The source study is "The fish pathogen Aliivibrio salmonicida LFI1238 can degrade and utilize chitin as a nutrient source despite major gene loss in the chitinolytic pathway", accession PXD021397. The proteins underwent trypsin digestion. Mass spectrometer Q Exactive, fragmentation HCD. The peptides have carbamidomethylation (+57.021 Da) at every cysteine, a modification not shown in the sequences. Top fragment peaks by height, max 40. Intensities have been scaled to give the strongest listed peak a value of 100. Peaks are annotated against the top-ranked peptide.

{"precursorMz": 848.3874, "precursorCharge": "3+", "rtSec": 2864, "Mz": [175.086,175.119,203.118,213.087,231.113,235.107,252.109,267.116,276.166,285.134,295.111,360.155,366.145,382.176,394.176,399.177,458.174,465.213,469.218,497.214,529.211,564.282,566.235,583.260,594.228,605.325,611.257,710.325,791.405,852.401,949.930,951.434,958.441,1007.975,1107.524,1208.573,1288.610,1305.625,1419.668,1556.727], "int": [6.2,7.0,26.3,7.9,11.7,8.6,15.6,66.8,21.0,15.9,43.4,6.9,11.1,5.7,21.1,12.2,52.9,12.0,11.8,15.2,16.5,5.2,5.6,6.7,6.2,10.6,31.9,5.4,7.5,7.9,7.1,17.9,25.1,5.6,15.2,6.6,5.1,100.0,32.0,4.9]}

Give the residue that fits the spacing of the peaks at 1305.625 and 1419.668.
The spacing of 114.043 matches asparagine (N), whose residue mass is 114.043.

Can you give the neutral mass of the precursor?
Multiplying (m/z − 1.00728) by 3 gives a neutral mass of 2542.140 Da.

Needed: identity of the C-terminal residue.
Arginine, written R.

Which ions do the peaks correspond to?
175.119 = y(1) +R | 276.166 = y(2) +T | 605.325 = y(5) +SLE | 791.405 = y(6) +W | 951.434 = y(7) +C | 1107.524 = y(9) +GV | 1208.573 = y(10) +T | 1305.625 = y(11) +P | 1419.668 = y(12) +N | 1556.727 = y(13) +H | 852.401 = y(14)^2 +F | 958.441 = y(16)^2 +PD | 1007.975 = y(17)^2 +V | 295.111 = b(2) +M(+15.99)F | 458.174 = b(3) +Y | 529.211 = b(4) +A | 949.930 = y(16)-NH3^2 | 231.113 = b(2)-CH4SO | 394.176 = b(3)-CH4SO | 465.213 = b(4)-CH4SO | 564.282 = b(5)-CH4SO | 611.257 = b(10)-NH3^2 | 267.116 = a(2) | 213.087 = PD internal | 235.107 = YA internal | 252.109 = HN internal | 285.134 = FH internal | 360.155 = PDF internal | 382.176 = FYA internal | 399.177 = FHN internal | 497.214 = PDFH internal

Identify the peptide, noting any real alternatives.
M(+15.99)FYAVPDFHNPTGVCWSLETR
P(correct): 0.99

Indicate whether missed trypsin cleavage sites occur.
No missed sites.

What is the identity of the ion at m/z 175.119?
mz=175.119; ion=y(1); description=the last residue (R), charge 1+

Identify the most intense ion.
Peak at m/z 1305.625, assigned y(11): the last 11 residues (PTGVCWSLETR), charge 1+.

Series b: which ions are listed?
b2, b3 and b4.